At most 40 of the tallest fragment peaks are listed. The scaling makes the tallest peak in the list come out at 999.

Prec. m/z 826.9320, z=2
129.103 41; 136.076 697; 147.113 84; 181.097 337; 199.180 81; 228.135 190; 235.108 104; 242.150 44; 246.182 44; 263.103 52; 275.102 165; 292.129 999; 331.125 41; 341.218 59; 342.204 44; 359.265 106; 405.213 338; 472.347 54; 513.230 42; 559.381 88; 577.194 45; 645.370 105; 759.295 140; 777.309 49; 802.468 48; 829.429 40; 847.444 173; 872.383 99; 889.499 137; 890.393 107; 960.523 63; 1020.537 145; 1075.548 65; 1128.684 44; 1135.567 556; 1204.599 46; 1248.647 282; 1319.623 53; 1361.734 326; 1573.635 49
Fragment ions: 147.113: y(1) +K, 246.182: y(2) +V, 359.265: y(3) +L, 472.347: y(4) +I, 559.381: y(5) +S, 802.468: y(7) +NE, 889.499: y(8) +S, 1020.537: y(9) +M, 1135.567: y(10) +D, 1248.647: y(11) +I, 1361.734: y(12) +L, 292.129: b(2) +YQ, 405.213: b(3) +L, 129.103: y(1)-H2O, 275.102: b(2)-NH3, 242.150: internal QL, 331.125: internal SNE, 342.204: internal LID, 136.076: imm(Y)
Best candidate: YQLIDMSNESILVK
Confidence: high, 99%
Next best: none
Modifications: none | Molecular formula: C73H121N17O24S | Calculated monoisotopic mass: 1651.8491 Da | Matched intensity: 69% | Bond coverage: 11 of 13 | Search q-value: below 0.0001 | Measured neutral mass: 1651.849 Da

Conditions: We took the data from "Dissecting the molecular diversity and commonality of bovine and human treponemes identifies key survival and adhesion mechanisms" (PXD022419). Sample details: organism: Treponema phagedenis; material: cell pellet. Digestion enzyme: trypsin. Instrument used: Q Exactive.